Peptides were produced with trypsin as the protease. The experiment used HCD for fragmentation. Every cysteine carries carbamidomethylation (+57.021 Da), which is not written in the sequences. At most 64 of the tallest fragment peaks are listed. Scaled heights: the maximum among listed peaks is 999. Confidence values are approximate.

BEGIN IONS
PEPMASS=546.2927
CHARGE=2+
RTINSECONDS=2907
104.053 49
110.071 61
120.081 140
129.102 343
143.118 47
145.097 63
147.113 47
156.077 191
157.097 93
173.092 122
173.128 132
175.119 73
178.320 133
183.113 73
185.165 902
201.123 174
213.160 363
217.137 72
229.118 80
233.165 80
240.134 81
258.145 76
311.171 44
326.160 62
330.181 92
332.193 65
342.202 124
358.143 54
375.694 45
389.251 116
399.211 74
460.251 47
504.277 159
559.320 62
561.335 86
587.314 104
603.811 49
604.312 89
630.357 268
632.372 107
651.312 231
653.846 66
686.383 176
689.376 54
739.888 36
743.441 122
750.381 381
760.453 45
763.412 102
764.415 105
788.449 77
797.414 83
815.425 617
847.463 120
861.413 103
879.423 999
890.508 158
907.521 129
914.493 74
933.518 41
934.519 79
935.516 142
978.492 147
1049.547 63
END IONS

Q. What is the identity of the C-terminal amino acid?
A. It is arginine (R).

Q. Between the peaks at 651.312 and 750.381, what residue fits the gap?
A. Here the gap is 99.069, a match for valine (V) with its residue mass of 99.068.

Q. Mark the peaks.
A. 175.119: y1 +R, 389.251: y3 +TL, 504.277: y4 +D, 651.312: y5 +M(+15.99), 326.160: y5(2+), 750.381: y6 +V, 375.694: y6(2+), 879.423: y7 +E, 978.492: y8 +V, 213.160: b2 +LV, 342.202: b3 +E, 587.314: y5-CH4SO, 686.383: y6-CH4SO, 815.425: y7-CH4SO, 861.413: y7-H2O, 914.493: y8-CH4SO, 185.165: a2, 229.118: internal VE, 104.053: immonium M

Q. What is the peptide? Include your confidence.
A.
  LVEVM(+15.99)DTLR 99%
Probable co-eluting peptide: VTFIAVQGQK [z=2] - 147.113: y1, 201.123: b2, 332.193: y3, 460.251: y4, 559.320: y5, 630.357: y6, 743.441: y7, 890.508: y8